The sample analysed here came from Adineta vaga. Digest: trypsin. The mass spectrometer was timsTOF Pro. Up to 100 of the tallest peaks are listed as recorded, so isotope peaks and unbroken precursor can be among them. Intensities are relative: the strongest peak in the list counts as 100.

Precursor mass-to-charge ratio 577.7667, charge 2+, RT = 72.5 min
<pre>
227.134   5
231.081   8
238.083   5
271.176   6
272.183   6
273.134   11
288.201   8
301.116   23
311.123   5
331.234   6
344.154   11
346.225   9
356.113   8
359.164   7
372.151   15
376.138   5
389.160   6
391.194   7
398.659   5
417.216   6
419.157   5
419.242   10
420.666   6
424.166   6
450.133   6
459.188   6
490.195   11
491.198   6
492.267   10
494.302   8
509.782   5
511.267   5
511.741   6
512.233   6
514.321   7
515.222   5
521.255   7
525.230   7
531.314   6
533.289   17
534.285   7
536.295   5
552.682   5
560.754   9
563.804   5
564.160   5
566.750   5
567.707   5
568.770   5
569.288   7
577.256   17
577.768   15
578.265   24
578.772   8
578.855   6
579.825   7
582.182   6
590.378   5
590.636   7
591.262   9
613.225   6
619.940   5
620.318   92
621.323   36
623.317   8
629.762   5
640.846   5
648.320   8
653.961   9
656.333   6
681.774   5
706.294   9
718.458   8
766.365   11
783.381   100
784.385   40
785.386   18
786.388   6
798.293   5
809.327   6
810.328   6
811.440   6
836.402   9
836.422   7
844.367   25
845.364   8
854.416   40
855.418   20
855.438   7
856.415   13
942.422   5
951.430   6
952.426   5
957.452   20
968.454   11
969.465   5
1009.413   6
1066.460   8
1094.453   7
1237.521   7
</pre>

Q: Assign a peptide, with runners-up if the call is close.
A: ADNAYSNMLR
Match probability: 99%

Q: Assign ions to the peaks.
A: 288.201 [y2], 419.242 [y3], 533.289 [y4], 620.318 [y5], 783.381 [y6], 854.416 [y7], 968.454 [y8], 301.116 [b3], 372.151 [b4], 271.176 [y2-NH3], 766.365 [y6-NH3], 836.402 [y7-H2O], 951.430 [y8-NH3], 1066.460 [y9-NH3], 344.154 [a4], 568.770 [precursor-H2O++], 577.768 [precursor++], 621.323 [y5 isotope], 784.385 [y6 isotope], 785.386 [y6 2nd isotope], 786.388 [y6 3rd isotope], 855.418 [y7 isotope], 856.415 [y7 2nd isotope], 952.426 [y8-NH3 isotope], 969.465 [y8 isotope]